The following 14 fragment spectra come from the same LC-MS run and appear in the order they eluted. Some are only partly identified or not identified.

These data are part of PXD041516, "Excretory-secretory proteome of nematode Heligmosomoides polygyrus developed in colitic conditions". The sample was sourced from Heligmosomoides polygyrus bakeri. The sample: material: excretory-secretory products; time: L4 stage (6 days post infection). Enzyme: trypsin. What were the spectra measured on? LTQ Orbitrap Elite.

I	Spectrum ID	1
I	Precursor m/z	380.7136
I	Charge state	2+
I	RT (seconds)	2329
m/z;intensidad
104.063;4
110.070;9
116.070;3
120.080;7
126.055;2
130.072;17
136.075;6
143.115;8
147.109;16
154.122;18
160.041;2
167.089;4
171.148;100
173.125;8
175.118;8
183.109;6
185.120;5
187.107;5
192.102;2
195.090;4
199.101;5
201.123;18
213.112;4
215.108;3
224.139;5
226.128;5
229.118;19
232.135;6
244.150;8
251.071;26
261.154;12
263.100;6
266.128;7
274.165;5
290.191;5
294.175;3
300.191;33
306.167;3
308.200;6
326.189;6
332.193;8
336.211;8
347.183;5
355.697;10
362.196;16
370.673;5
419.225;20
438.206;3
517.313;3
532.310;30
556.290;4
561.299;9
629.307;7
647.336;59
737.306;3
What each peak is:
m/z 201.123: a2
m/z 229.118: b2
m/z 261.154: y2
m/z 332.193: y3
m/z 419.225: y4
m/z 532.310: y5
m/z 647.336: y6
Possible peptides: {"IDLSANK": "90%"}
Explained intensity: 27%
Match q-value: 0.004
Organism: Heligmosomoides polygyrus

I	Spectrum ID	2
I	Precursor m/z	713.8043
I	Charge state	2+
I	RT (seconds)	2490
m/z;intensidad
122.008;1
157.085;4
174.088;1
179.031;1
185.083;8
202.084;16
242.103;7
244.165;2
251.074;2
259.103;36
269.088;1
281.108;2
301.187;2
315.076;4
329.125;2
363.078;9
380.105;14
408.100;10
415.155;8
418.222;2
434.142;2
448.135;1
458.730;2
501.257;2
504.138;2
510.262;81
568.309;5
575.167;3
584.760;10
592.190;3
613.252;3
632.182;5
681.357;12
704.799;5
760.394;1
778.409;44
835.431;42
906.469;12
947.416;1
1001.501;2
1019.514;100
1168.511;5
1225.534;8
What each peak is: no assignments
Possible peptides: no confident match

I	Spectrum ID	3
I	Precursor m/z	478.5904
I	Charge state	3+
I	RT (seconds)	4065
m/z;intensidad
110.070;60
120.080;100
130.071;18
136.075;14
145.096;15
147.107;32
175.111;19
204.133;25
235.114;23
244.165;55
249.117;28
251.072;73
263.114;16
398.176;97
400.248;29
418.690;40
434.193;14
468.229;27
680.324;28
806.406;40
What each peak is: no assignments
Possible peptides: no confident match

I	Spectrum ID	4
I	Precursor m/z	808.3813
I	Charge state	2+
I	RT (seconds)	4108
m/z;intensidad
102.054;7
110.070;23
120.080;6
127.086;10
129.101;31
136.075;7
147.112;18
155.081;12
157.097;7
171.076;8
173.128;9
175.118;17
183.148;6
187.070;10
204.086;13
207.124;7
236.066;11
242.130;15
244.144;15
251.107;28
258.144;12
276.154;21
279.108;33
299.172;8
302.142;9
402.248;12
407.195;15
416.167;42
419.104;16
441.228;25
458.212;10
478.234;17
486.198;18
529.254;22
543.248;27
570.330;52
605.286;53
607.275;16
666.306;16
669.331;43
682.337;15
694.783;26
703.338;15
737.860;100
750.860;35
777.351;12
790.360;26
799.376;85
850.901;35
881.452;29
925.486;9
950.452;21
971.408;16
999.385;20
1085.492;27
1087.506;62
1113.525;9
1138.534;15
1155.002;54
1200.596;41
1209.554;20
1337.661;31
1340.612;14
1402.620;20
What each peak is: no assignments
Possible peptides: unassigned

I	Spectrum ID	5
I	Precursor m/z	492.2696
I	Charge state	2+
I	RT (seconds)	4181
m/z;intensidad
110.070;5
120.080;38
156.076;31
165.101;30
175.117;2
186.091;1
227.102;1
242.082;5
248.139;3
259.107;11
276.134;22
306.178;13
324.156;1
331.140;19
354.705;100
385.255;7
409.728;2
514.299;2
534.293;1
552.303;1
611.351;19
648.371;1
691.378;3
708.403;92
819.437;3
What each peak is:
m/z 120.080: Imm-F
m/z 175.117: y1
m/z 227.102: int PE
m/z 248.139: a2
m/z 259.107: b2-NH3
m/z 276.134: b2
m/z 306.178: y5++
m/z 324.156: int PPE
m/z 354.705: y6++
m/z 385.255: y3
m/z 409.728: y7-H2O++
m/z 514.299: y4
m/z 534.293: int PPEPI
m/z 611.351: y5
m/z 691.378: y6-NH3
m/z 708.403: y6
m/z 819.437: y7-NH3
Possible peptides: {"FQPPEPIR": "90%"}
Explained intensity: 78%
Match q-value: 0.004
Organism: Heligmosomoides polygyrus

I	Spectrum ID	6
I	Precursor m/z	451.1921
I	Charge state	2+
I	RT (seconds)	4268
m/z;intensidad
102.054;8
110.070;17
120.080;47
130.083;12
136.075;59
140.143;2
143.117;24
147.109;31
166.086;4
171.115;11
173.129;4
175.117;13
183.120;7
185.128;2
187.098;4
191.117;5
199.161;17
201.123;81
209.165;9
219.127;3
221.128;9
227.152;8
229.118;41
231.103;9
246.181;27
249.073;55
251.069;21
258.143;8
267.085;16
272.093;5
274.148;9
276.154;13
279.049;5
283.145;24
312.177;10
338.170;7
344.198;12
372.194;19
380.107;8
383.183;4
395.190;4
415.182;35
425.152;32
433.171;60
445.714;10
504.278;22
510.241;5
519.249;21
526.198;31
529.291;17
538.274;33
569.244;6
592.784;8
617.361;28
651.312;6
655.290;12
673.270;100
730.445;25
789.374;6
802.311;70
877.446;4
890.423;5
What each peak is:
m/z 102.054: Imm-E
m/z 120.080: Imm-F
m/z 201.123: a2
m/z 229.118: b2
m/z 258.143: y2-H2O
m/z 276.154: y2
m/z 425.152: y3
m/z 526.198: y4
m/z 673.270: y5
m/z 802.311: y6
Possible peptides: {"VEFTC(mmts)EK": "90%"}
Explained intensity: 36%
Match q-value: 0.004
Organism: Heligmosomoides polygyrus

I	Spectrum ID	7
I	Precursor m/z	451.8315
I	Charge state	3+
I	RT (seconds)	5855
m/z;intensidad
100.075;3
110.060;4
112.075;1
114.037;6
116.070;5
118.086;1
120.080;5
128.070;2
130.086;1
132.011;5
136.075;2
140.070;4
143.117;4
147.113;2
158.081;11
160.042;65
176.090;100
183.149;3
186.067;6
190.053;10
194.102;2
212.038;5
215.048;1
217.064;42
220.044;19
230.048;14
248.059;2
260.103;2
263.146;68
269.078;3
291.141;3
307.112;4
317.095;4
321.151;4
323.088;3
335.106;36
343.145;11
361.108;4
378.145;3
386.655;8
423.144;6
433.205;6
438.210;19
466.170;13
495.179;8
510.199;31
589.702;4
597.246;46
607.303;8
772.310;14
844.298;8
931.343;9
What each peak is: no assignments
Possible peptides: no peptide assigned

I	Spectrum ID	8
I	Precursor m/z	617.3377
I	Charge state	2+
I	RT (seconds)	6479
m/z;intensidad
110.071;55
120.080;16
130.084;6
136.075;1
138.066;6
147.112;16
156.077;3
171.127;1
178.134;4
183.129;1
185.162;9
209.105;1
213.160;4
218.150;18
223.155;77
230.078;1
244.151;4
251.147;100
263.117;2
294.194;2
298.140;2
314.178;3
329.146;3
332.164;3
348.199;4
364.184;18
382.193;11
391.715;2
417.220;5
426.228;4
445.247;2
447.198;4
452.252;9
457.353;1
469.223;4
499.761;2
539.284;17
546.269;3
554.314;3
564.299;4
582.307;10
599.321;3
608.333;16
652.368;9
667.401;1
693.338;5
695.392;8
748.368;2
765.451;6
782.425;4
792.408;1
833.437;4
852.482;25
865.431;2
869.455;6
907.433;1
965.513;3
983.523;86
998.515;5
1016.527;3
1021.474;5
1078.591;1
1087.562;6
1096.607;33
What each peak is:
m/z 110.071: Imm-H
m/z 120.080: Imm-F
m/z 130.084: y1-NH3
m/z 147.112: y1
m/z 218.150: y2
m/z 223.155: a2
m/z 251.147: b2
m/z 332.164: int LMS
m/z 348.199: b6++
m/z 364.184: b3-H2O
m/z 382.193: b3
m/z 391.715: b7++
m/z 426.228: b8-H2O++
m/z 445.247: int LMSL
m/z 452.252: y4
m/z 469.223: b4
m/z 499.761: b9-H2O++
m/z 539.284: y5
m/z 554.314: a5
m/z 564.299: b5-H2O
m/z 582.307: b5
m/z 608.333: prec-H2O++
m/z 652.368: y6
m/z 667.401: a6
m/z 695.392: b6
m/z 765.451: y7
m/z 782.425: b7
m/z 852.482: y8
m/z 869.455: b8
m/z 965.513: y9-H2O
m/z 983.523: y9
m/z 998.515: b9-H2O
m/z 1016.527: b9
m/z 1078.591: y10-H2O
m/z 1087.562: b10
m/z 1096.607: y10
Possible peptides: {"HLMSLISSFAK": "99%"}
Explained intensity: 88%
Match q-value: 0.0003
Organism: Heligmosomoides polygyrus

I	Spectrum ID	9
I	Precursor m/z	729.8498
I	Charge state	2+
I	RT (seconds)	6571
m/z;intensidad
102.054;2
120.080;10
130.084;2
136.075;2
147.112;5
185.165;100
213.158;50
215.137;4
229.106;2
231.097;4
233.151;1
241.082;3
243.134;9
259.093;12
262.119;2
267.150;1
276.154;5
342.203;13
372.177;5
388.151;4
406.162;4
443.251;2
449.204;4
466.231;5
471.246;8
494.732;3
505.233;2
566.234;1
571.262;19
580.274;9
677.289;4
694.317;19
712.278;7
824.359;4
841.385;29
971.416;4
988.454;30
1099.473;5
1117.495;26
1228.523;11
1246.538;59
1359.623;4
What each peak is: no assignments
Possible peptides: no reliable match

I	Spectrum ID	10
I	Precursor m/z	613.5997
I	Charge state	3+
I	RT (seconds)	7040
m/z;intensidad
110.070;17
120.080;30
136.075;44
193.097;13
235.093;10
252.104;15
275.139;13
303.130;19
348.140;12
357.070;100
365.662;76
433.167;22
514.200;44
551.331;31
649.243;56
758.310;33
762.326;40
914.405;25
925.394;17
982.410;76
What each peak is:
m/z 110.070: Imm-H
m/z 120.080: Imm-F
m/z 136.075: Imm-Y
m/z 235.093: a2
m/z 433.167: y3
m/z 649.243: y5
m/z 758.310: b6
m/z 762.326: y6
m/z 914.405: b8
m/z 925.394: y7
m/z 982.410: y8
Possible peptides: {"C(mmts)LHNPFVGYLSEHC(mmts)K": "99%"}
Explained intensity: 54%
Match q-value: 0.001
Organism: Heligmosomoides polygyrus

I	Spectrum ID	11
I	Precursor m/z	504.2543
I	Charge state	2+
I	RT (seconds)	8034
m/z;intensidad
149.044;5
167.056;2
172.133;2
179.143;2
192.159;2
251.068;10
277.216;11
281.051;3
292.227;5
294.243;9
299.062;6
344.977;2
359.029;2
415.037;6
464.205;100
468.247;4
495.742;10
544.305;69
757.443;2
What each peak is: no assignments
Possible peptides: unassigned

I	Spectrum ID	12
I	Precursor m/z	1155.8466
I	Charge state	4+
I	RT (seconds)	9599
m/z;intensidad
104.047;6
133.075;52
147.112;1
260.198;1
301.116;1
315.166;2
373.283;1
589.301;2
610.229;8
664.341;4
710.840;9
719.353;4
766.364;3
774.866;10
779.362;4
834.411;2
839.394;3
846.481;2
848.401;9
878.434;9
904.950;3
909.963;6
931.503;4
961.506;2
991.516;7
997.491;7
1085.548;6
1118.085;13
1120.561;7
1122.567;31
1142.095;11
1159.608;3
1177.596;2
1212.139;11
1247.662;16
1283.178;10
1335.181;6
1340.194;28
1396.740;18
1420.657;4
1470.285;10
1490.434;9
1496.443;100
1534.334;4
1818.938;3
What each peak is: no assignments
Possible peptides: no reliable match

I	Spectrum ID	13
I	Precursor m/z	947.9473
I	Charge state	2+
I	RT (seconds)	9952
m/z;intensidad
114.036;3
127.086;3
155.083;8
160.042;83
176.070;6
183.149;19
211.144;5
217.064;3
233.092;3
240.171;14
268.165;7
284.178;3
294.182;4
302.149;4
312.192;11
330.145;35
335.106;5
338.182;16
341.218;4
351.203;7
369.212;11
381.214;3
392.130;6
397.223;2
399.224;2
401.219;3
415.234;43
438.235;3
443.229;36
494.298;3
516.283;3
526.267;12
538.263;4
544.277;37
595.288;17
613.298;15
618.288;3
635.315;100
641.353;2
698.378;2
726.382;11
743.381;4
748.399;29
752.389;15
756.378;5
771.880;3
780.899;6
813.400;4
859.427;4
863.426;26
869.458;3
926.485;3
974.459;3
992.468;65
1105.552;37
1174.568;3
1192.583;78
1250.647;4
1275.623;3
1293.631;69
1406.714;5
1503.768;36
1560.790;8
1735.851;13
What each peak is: no assignments
Possible peptides: no peptide assigned

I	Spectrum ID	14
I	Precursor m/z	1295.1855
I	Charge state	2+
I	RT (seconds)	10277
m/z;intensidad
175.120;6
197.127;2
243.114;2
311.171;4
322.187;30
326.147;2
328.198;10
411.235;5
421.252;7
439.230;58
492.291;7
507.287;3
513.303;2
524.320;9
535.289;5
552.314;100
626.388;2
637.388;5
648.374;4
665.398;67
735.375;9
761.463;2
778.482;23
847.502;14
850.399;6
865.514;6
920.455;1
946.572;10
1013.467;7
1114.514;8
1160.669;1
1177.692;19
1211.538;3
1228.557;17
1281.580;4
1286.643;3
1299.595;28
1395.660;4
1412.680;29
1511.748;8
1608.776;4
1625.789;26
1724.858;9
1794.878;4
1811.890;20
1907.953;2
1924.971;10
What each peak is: no assignments
Possible peptides: unassigned